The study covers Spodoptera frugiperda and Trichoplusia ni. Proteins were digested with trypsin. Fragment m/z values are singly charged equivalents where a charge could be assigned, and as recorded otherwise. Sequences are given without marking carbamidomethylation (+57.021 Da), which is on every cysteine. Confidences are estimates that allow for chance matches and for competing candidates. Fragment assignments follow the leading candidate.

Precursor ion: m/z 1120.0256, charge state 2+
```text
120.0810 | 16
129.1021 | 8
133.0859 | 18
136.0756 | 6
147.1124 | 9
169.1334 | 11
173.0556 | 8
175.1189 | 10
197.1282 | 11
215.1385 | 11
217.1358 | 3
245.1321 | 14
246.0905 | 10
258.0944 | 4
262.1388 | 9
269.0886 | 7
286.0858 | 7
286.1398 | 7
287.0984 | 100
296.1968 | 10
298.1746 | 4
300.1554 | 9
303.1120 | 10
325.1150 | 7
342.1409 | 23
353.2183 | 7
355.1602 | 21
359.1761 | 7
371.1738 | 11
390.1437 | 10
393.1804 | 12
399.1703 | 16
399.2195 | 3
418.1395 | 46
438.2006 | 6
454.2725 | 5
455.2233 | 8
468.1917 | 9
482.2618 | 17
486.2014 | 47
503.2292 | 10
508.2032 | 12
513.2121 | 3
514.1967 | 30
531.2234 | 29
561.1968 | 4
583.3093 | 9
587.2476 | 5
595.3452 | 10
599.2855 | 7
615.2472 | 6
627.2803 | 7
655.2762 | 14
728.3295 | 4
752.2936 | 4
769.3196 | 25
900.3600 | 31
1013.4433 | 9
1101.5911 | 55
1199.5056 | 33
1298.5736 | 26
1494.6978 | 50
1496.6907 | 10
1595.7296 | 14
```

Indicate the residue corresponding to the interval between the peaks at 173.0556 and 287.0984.
Measured gap 114.0428 versus residue mass 114.0429: a match to asparagine (N).

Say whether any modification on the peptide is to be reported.
No, none to report.

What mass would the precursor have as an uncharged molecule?
2238.037 Da [(m/z − 1.00728) × 2].

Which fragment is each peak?
147.1124 [y1+ +K], 262.1388 [y2+ +D], 393.1804 [y3+ +M], 508.2032 [y4+ +D], 655.2762 [y5+ +F], 769.3196 [y6+ +N], 900.3600 [y7+ +M], 1013.4433 [y8+ +I], 1199.5056 [y10+ +GE], 1298.5736 [y11+ +V], 1494.6978 [y13+ +PV], 173.0556 [b2+ +DG], 287.0984 [b3+ +N], 418.1395 [b4+ +M], 531.2234 [b5+ +L], 129.1021 [y1-H2O+], 752.2936 [y6-NH3+], 269.0886 [b3-H2O+], 513.2121 [b5-H2O+], 514.1967 [b5-NH3+], 627.2803 [b6-NH3+], 728.3295 [b7-NH3+], 390.1437 [a4+], 503.2292 [a5+], 169.1334 [int PV-CO], 197.1282 [int PV], 215.1385 [int IT], 217.1358 [int ML-CO], 245.1321 [int ML], 246.0905 [int NM], 286.1398 [int VGE], 296.1968 [int PVV], 298.1746 [int TPV], 300.1554 [int GEI], 303.1120 [int GNM], 353.2183 [int PVVG], 359.1761 [int NML], 482.2618 [int PVVGE], 595.3452 [int PVVGEI], 120.0810 [Imm-F]

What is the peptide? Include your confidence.
  DGNMLITPVVGEIMNFDMDK (firm)

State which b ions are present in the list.
b2, b3, b4 and b5.

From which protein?
Mitochondrial coenzyme A diphosphatase NUDT8 (LOC118271735, A0A9R0D7R2, Spodoptera frugiperda), residues 125 to 144 (shared; other genes: 1).